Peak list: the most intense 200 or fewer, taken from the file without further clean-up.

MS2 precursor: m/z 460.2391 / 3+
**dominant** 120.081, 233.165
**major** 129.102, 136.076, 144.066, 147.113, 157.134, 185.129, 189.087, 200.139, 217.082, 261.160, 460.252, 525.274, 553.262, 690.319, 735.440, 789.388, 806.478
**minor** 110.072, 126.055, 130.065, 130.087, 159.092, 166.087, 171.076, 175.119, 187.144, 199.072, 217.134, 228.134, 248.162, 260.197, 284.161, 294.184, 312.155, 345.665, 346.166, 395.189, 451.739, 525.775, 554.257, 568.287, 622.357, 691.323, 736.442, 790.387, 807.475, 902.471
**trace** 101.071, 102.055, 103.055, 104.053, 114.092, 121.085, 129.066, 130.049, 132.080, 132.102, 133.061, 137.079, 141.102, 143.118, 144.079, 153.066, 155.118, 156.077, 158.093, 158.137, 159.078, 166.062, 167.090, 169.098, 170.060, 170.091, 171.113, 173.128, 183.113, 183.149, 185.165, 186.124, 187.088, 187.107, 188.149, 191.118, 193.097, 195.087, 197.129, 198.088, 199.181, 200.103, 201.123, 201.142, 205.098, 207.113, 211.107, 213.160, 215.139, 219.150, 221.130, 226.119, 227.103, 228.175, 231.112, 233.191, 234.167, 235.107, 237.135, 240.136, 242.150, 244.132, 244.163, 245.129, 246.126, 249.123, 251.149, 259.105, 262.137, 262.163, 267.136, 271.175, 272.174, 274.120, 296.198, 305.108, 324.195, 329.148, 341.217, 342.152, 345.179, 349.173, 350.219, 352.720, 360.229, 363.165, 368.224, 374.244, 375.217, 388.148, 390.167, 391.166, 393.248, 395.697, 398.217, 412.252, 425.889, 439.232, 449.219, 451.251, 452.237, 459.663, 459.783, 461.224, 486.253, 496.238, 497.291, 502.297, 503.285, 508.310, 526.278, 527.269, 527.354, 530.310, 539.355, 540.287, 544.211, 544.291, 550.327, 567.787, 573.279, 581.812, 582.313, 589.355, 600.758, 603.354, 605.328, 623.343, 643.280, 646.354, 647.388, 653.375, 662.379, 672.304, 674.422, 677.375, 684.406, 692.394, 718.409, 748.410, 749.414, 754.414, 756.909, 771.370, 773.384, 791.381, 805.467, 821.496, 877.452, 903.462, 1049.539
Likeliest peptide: DTIFIVHGFSDK (confidence 99%)
Calculated mass: 1377.6929 Da; Mass error: +1.9 ppm; Matched intensity: 37%; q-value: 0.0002; Protein match: Lipase domain-containing protein (PSYICH_LOCUS8696, A0A9P0GFC2); Protein positions: 65-76; Taxon: Psylliodes chrysocephalus; Order not shown by the fragments: D1-T2
Fragment assignments: 147.113 -> y1; 262.137 -> y2; 349.173 -> y3; 496.238 -> y4; 553.262 -> y5; 690.319 -> y6; 345.665 -> y6++; 789.388 -> y7; 902.471 -> y8; 451.739 -> y8++; 1049.539 -> y9; 525.274 -> y9++; 581.812 -> y10++; 217.082 -> b2; 129.102 -> y1-H2O; 130.087 -> y1-NH3; 244.132 -> y2-H2O; 166.087 -> y3-H2O++; 672.304 -> y6-H2O; 771.370 -> y7-H2O; 199.072 -> b2-H2O; 312.155 -> b3-H2O; 189.087 -> a2; 350.219 -> int IVH; 360.229 -> int FIV; 374.244 -> int IFI; 110.072 -> Imm-H; 120.081 -> Imm-F; 121.085 -> Imm-F isotope; 346.166 -> y6++ isotope; 452.237 -> y8++ isotope; 525.775 -> y9++ isotope; 526.278 -> y9++ 2nd isotope; 582.313 -> y10++ isotope; 691.323 -> y6 isotope; 790.387 -> y7 isotope

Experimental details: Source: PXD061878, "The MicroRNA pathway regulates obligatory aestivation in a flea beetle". This one is from Psylliodes chrysocephalus. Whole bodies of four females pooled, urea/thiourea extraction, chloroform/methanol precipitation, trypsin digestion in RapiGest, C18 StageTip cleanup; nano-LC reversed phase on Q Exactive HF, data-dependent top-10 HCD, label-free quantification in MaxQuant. Sample conditions: material: whole body, adult females (pool of 4). Protease: trypsin. Fragmentation: HCD.